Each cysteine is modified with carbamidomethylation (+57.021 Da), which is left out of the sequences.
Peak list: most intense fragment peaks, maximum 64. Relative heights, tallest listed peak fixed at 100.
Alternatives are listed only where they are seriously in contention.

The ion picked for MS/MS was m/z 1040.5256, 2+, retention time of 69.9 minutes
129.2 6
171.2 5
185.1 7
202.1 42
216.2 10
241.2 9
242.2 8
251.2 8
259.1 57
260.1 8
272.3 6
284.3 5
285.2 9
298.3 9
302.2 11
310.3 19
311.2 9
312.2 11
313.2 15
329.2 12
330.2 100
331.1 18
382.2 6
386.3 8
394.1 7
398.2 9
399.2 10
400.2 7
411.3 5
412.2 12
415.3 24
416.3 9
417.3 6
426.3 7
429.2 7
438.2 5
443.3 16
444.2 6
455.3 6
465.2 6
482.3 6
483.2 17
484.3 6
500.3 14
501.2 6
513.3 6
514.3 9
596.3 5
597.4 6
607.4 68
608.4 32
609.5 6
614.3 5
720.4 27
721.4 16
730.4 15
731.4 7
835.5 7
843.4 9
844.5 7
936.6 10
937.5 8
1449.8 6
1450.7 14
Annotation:
m/z 310.3: y2
m/z 607.4: y5
m/z 720.4: y6
m/z 835.5: y7
m/z 936.6: y8
m/z 1449.8: y13
m/z 202.1: b2
m/z 259.1: b3
m/z 330.2: b4
m/z 443.3: b5
m/z 129.2: y1-H2O
m/z 185.1: b2-NH3
m/z 241.2: b3-H2O
m/z 312.2: b4-H2O
m/z 313.2: b4-NH3
m/z 426.3: b5-NH3
m/z 513.3: b6-NH3
m/z 614.3: b7-NH3
m/z 302.2: a4
m/z 415.3: a5
m/z 444.2: b5 13C
m/z 608.4: y5 13C
m/z 721.4: y6 13C
Peptide call: NSGAISTPTTDVTDLPSIYK
Chance of being right: 0.99
Modified residues: none; Molecular formula: C90H146N22O34; Monoisotopic mass: 2079.0372 Da; Explained intensity: 59%; Backbone bonds with an ion: 10 of 19; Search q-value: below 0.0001; Observed mass: 2079.037 Da; Residues the ladder does not order: N1-S2, S6-T7, P8-V12, P16-I18, Y19-K20

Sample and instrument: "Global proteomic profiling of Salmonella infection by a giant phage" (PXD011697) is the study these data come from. The sample was prepared from Salmonella phage SPN3US. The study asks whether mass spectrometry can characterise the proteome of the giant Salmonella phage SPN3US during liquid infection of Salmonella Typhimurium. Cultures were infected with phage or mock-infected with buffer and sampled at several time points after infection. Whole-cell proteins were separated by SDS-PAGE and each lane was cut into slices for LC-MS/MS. Sample details: material: cells; medium: M9CA medium with glucose. The protease used was trypsin. MS instrument: Orbitrap Fusion Lumos. Fragment tolerance: 0.5 m/z.